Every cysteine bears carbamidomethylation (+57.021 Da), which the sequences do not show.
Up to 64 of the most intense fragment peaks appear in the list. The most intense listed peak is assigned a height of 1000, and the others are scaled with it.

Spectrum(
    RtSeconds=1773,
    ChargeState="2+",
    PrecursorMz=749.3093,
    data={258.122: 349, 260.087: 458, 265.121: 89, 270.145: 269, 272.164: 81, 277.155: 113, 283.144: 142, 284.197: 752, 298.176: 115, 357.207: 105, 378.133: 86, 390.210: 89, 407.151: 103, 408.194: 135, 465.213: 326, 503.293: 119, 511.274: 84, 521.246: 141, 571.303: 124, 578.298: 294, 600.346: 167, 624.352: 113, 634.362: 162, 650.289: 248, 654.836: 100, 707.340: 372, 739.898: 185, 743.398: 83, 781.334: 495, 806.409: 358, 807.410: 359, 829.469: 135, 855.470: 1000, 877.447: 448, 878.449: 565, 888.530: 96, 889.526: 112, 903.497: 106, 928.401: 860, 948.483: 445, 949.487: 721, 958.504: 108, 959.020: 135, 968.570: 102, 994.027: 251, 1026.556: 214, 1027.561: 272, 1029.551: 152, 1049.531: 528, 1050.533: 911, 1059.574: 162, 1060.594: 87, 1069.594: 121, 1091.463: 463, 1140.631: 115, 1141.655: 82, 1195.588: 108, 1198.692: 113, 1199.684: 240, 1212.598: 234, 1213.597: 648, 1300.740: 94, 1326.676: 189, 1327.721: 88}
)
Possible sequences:
1. SGDFYFMEMNTR, 99%
Mods: none; Theoretical neutral mass: 1496.6064 Da; Bonds covered: 7 of 11; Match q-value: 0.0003; From protein: Acetyl-CoA carboxylase, biotin carboxylase (accC, Q1DG58); Position in protein: 283-294; Species: Myxococcus xanthus; Neutral mass: 1496.604 Da; Peptide ends: one end was not made by the enzyme; Residues the ladder does not order: S1-D3, N10-R12
Ion assignments:
mz,ion
260.087,b3
390.210,y3
407.151,b4
521.246,y4
650.289,y5
781.334,y6
928.401,y7
1091.463,y8

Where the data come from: The biological source of the sample is Myxococcus xanthus DK 1622. The sample: strain: DK1622 background; material: cells. Proteolysis: trypsin. MS instrument: Orbitrap Exploris 480 | fragmentation: HCD.